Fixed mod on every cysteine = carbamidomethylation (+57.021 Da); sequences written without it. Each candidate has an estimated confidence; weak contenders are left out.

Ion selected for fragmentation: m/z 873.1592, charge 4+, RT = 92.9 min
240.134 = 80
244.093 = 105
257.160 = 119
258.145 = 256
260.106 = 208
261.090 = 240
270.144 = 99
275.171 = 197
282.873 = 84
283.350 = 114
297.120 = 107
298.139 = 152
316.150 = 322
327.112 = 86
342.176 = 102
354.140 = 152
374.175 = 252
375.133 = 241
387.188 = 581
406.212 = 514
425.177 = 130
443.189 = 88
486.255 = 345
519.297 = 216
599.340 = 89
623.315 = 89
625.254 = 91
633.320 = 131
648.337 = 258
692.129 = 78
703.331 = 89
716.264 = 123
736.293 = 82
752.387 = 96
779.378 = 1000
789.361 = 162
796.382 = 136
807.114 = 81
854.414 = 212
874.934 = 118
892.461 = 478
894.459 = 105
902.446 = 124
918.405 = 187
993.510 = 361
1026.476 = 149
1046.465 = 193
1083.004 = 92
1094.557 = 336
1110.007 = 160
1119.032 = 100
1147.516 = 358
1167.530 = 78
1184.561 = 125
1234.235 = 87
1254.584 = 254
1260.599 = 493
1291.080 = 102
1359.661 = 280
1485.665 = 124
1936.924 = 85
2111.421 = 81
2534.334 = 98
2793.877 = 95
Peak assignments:
- 275.171: y(2)+
- 406.212: y(3)+
- 519.297: y(4)+
- 648.337: y(5)+
- 779.378: y(6)+
- 892.461: y(7)+
- 993.510: y(8)+
- 1094.557: y(9)+
- 1254.584: y(10)+
- 244.093: b(2)+
- 443.189: b(5)+
- 902.446: b(18)++
- 1083.004: b(21)++
- 257.160: y(2)-H2O+
- 258.145: y(2)-NH3+
- 297.120: b(3)-H2O+
- 354.140: b(4)-H2O+
- 425.177: b(5)-H2O+
- 625.254: b(7)-H2O+
- 1110.007: b(22)-NH3++
- 261.090: int. ME
- 374.175: int. IME
Top hit: ENAGAAEKPITIHSTPEGCSNACTTIMEIMQK (confidence 0.90)
Modified residues: only the fixed ones; Protein: Insulin-like growth factor 2 mRNA binding protein 3 (igf2bp3, A0A8C4EHL6); Taxon: Dicentrarchus labrax; Precursor neutral mass: 3488.608 Da; Order not shown by the fragments: E1-N2, A3-A5, A6-G18, C19-N21, Q31-K32
Further peaks fit a co-eluting peptide: CVDWSMAVYTQGAEK (2+, m/z 872.89): b(2)+ 260.106, b(3)+ 375.133, y(6)+ 633.320, y(7)+ 796.382, y(11)+ 1184.561, y(13)+ 1485.665

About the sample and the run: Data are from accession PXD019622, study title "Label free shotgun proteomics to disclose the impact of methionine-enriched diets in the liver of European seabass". The biological source of the sample is Dicentrarchus labrax. Proteolytic enzyme: trypsin. The measurements were made on Q Exactive.